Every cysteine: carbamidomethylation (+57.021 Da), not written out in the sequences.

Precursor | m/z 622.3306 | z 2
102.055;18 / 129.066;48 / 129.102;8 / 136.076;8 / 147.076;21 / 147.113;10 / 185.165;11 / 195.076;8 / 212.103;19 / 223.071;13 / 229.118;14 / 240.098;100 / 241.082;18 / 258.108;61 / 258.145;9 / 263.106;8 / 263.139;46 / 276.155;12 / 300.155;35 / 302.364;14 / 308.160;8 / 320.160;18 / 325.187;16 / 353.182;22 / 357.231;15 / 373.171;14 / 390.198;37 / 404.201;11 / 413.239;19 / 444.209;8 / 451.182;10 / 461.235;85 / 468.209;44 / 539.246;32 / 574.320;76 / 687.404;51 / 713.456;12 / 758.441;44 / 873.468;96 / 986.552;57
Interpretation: EQIN[+0.9840]ALIANEK [0.99]
Elemental formula: C53H90N14O20
Monoisotopic mass: 1242.6456 Da
Share of listed intensity explained: 75%
Bonds covered: 9 of 10
Observed mass: 1242.647 Da
Peak assignments:
102.055 a_1
129.102 y_1-H2O
147.113 y_1
229.118 internal IN[+0.9840]
240.098 b_2-H2O
241.082 b_2-NH3
258.108 b_2
258.145 y_2-H2O
276.155 y_2
300.155 internal IN[+0.9840]A
353.182 b_3-H2O
373.171 y_3-NH3
390.198 y_3
413.239 internal IN[+0.9840]AL
444.209 y_4-NH3
461.235 y_4
468.209 b_4-H2O
539.246 b_5-H2O
574.320 y_5
687.404 y_6
758.441 y_7
873.468 y_8
986.552 y_9

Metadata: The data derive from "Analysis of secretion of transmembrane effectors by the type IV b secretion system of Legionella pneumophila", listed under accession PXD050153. The material is from Legionella pneumophila. Proteolytic enzyme: trypsin. Instrument: Q Exactive, HCD.